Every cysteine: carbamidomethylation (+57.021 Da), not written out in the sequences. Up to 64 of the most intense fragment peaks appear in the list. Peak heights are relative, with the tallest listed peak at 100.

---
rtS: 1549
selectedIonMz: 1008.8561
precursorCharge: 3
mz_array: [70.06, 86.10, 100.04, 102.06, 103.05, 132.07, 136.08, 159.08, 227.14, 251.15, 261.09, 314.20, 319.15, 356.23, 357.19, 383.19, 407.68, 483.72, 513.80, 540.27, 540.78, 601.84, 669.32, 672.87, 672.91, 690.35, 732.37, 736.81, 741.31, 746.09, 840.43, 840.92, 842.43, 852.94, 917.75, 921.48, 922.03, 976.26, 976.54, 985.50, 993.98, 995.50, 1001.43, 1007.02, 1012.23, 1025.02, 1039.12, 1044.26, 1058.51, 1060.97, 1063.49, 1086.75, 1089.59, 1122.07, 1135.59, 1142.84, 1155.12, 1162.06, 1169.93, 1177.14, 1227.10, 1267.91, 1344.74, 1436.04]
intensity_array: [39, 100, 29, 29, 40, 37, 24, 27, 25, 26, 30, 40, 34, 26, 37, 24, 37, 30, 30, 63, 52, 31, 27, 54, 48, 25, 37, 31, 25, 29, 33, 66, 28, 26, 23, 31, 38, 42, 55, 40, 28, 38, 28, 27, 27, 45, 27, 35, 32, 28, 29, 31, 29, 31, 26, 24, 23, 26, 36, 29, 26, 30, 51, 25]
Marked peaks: no ion series assigned
Proposed peptides: no peptide assigned

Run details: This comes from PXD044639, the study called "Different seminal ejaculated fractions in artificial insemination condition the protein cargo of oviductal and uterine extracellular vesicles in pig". The sample was prepared from Sus scrofa domesticus. The sample: strain: Large White x Landrace crossbred sows; time: day 6 after onset of estrus or insemination; method: Agilent 6550 Q-TOF, reversed-phase C18, positive ESI, auto MS/MS. Digest: trypsin. How were the ions fragmented? By CID.